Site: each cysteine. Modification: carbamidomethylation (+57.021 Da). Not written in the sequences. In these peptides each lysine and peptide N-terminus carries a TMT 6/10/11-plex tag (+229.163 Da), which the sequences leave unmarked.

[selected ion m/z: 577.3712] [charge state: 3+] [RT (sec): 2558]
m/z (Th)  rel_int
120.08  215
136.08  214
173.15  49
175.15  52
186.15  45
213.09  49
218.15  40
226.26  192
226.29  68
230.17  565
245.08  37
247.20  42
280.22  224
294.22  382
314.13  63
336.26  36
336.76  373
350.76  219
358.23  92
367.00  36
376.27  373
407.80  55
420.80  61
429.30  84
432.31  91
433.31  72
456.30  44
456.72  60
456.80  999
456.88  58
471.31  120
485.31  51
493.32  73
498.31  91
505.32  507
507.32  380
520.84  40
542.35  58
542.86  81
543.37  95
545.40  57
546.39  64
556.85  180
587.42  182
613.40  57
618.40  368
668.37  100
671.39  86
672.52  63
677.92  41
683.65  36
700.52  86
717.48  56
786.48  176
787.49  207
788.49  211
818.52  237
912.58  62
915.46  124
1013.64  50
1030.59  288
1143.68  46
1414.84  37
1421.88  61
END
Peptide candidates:
* KIPDTVLEK: 99%
Molecular formula: C71[13C]12H143N14[15N]3O21; Calculated mass: 1729.0958 Da; Intensity explained: 58%; Bonds covered: 7 of 8; Protein: DNA-dependent protein kinase catalytic subunit (PRKDC, P78527); Species: Homo sapiens; Order taken from the database: P3-D4
Peak assignments: y1 (376.27); y2 (505.32); y3 (618.40); y4 (717.48); y5 (818.52); y7 (1030.59); y8 (1143.68); b1 (587.42); b1^2+ (294.22); b2 (700.52); b2^2+ (350.76); b4 (912.58); b4^2+ (456.80); b5 (1013.64); b5^2+ (507.32); b6^2+ (556.85); b7^2+ (613.40); b8^2+ (677.92); b5-18^2+ (498.31); a2 (672.52); int. PD (213.09); int. PDT (314.13); cleaved tag (230.17)

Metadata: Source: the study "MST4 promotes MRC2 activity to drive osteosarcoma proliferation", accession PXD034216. organism=Homo sapiens. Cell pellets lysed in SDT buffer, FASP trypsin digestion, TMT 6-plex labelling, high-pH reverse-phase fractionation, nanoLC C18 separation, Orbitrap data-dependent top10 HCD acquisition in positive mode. Sample details: strain: SaOS-2; material: osteosarcoma cells; tmt mix: MST4 overexpression and empty vector control, three replicates each. Proteolysis was carried out with trypsin. How were the spectra acquired? On Orbitrap Fusion, using HCD.